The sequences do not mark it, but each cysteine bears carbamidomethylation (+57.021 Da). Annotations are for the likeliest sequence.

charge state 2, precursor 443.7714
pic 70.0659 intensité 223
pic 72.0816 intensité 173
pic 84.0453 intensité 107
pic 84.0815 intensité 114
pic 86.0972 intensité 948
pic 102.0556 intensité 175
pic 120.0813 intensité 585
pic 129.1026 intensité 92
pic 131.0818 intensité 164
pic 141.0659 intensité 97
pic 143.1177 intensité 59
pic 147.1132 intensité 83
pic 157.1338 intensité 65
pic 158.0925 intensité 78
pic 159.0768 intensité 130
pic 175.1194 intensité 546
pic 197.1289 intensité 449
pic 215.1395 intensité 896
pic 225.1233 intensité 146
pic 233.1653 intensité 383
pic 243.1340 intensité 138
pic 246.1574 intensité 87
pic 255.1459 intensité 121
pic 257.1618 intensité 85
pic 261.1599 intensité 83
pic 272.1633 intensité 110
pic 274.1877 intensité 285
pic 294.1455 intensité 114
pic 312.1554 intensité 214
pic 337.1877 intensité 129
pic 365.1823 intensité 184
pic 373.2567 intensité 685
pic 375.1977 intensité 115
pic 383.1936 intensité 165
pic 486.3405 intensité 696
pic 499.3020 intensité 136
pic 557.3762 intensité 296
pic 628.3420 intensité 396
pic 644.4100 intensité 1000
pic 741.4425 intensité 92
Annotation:
- y1 +R, 175.1194
- y2 +V, 274.1877
- y3 +V, 373.2567
- y4 +L, 486.3405
- y5 +A, 557.3762
- y6 +S, 644.4100
- b2 +EL, 243.1340
- y1-NH3, 158.0925
- y2-NH3, 257.1618
- b2-H2O, 225.1233
- b3-H2O, 312.1554
- b4-H2O, 383.1936
- a1, 102.0556
- a2, 215.1395
- int. SA-CO, 131.0818
- int. SA-H2O, 141.0659
- int. SA, 159.0768
- int. LSA, 272.1633
- immonium V, 72.0816
- immonium E-H2O, 84.0453
- immonium L/I, 86.0972
Shortlist: {"ELSALVVR": 0.99}
Calculated mass: 885.5284 Da | Precursor mass error: -0.1 ppm | Intensity explained: 67% | Bonds covered: 6 of 7 | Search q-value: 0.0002 | Protein match: histidine kinase (SMACR_00616, A0A8S8ZHC5) | Protein positions: 51-58 | Observed mass: 885.528 Da

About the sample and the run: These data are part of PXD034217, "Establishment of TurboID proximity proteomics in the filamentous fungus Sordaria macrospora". Species sampled: Sordaria macrospora. Recorded for this sample: material: mycelium; medium: Sordaria Westergaard's medium with 50 nM biotin and 40 mg/L arginine; time: 4 days growth; treatment: biotin boost 10 µM, 30 min; extract: biotin affinity purification (Strep-Tactin). Digestion protease: trypsin. Recorded on Q Exactive HF. Fragment peaks have been charge-reduced to 1+ wherever their charge could be determined.